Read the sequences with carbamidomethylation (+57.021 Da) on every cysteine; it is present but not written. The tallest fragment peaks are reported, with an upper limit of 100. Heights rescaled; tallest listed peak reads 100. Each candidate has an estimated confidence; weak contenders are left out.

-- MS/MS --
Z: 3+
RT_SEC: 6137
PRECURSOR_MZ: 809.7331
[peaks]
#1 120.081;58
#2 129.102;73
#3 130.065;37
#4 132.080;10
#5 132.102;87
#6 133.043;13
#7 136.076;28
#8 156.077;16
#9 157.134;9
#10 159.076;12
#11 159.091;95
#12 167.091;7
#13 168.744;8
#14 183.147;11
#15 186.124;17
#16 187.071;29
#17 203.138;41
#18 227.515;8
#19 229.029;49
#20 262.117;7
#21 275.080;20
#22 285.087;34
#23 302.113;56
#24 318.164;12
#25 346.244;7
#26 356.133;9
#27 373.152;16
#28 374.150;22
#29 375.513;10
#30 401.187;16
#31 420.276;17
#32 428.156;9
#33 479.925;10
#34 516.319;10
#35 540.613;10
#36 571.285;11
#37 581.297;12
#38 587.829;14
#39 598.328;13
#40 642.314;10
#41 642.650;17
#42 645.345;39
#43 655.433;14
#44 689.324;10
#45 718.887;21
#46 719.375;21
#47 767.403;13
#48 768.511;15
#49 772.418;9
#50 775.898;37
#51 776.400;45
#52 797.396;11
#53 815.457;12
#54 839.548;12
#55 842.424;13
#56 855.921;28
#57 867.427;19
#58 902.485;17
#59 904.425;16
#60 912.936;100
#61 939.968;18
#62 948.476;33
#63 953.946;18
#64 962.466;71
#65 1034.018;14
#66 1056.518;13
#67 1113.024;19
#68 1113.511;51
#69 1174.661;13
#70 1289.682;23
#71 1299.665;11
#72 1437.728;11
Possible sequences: {"KSGRLLLAGYDDFNCNVWDAL": "99%"}
Mods: only the fixed ones | Elemental formula: C108H163N29O33S | Calculated mass: 2426.1689 Da | Error: +3.5 ppm | Bond coverage: 13 of 20 | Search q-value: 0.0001 | Protein: Guanine nucleotide-binding protein G(I)/G(S)/G(T) subunit beta-1 (GNB1, P62873) | Taxon: Homo sapiens | Residues whose order the peaks leave open: K1-L6, G9-D11
Explained peaks: 120.081 (imm(F)) | 132.102 (y1) | 133.043 (imm(C(cam))) | 136.076 (imm(Y)) | 159.076 (internal DA-CO) | 159.091 (imm(W)) | 187.071 (internal DA) | 203.138 (y2) | 262.117 (internal FN) | 275.080 (internal NC) | 302.113 (internal WD) | 318.164 (y3) | 373.152 (internal WDA) | 374.150 (internal CNV) | 420.276 (b8 2+) | 587.829 (b11 2+) | 645.345 (b12 2+) | 655.433 (b6) | 718.887 (b13 2+) | 767.403 (b14-NH3 2+) | 768.511 (b7) | 775.898 (b14 2+) | 776.400 (b14 2+ M+1) | 839.548 (b8) | 855.921 (b15 2+) | 904.425 (b16-NH3 2+) | 912.936 (b16 2+) | 953.946 (b17-NH3 2+) | 962.466 (b17 2+) | 1113.024 (b19 2+) | 1174.661 (b11) | 1289.682 (b12)

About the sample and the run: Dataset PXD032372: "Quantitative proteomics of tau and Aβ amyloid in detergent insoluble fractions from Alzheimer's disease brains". Sample: Homo sapiens. Experimental condition: material: frontal cortex; clinical group: Alzheimer's disease. Digestion protease: Lys-N. Fragmentation by HCD; spectra measured on Orbitrap Eclipse.